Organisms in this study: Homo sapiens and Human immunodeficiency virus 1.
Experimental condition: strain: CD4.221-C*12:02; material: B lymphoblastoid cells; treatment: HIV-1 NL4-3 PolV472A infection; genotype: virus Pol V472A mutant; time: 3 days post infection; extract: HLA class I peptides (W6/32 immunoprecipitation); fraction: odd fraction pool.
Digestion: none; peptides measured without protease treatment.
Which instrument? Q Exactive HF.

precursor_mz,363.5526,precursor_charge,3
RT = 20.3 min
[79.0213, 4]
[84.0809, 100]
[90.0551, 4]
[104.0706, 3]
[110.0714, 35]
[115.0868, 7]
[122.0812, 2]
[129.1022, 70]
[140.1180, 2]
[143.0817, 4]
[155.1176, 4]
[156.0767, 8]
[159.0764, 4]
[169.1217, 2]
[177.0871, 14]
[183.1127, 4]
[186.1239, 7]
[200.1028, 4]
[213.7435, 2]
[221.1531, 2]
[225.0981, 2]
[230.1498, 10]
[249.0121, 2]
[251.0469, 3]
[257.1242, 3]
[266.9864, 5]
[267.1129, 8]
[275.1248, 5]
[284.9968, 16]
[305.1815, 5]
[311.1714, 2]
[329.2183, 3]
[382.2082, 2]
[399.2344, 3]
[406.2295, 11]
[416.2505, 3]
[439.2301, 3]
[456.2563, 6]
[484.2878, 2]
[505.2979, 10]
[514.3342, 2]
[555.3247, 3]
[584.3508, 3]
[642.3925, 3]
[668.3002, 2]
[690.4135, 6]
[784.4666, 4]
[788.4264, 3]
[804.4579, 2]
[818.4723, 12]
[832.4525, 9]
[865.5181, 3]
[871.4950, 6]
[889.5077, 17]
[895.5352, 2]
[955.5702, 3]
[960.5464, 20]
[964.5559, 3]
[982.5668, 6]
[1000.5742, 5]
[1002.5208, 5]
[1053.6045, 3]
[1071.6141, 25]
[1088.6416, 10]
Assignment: KAAGAGKVTKSA - confident, 99%
Modified residues: none | Monoisotopic mass: 1087.6350 Da | Mass error: +0.9 ppm | Matched intensity: 49% | Order taken from the database: G4-A5
Peak assignments:
[79.0213, 4] unassigned
[84.0809, 100] immonium K-17
[90.0551, 4] y1
[104.0706, 3] unassigned
[110.0714, 35] unassigned
[115.0868, 7] unassigned
[122.0812, 2] unassigned
[129.1022, 70] unassigned
[140.1180, 2] unassigned
[143.0817, 4] unassigned
[155.1176, 4] unassigned
[156.0767, 8] unassigned
[159.0764, 4] y2-18
[169.1217, 2] unassigned
[177.0871, 14] y2
[183.1127, 4] b2-17
[186.1239, 7] unassigned
[200.1028, 4] internal AAG
[213.7435, 2] unassigned
[221.1531, 2] unassigned
[225.0981, 2] unassigned
[230.1498, 10] unassigned
[249.0121, 2] unassigned
[251.0469, 3] unassigned
[257.1242, 3] internal AGAG
[266.9864, 5] unassigned
[267.1129, 8] unassigned
[275.1248, 5] unassigned
[284.9968, 16] unassigned
[305.1815, 5] y3
[311.1714, 2] b4-17
[329.2183, 3] internal KVT
[382.2082, 2] b5-17
[399.2344, 3] b5
[406.2295, 11] y4
[416.2505, 3] internal VTKS
[439.2301, 3] b6-17
[456.2563, 6] b6
[484.2878, 2] unassigned
[505.2979, 10] y5
[514.3342, 2] unassigned
[555.3247, 3] unassigned
[584.3508, 3] b7
[642.3925, 3] unassigned
[668.3002, 2] unassigned
[690.4135, 6] y7
[784.4666, 4] b9
[788.4264, 3] unassigned
[804.4579, 2] unassigned
[818.4723, 12] y9
[832.4525, 9] unassigned
[865.5181, 3] unassigned
[871.4950, 6] y10-18
[889.5077, 17] y10
[895.5352, 2] b10-17
[955.5702, 3] unassigned
[960.5464, 20] y11
[964.5559, 3] unassigned
[982.5668, 6] b11-17
[1000.5742, 5] unassigned
[1002.5208, 5] unassigned
[1053.6045, 3] unassigned
[1071.6141, 25] unassigned
[1088.6416, 10] precursor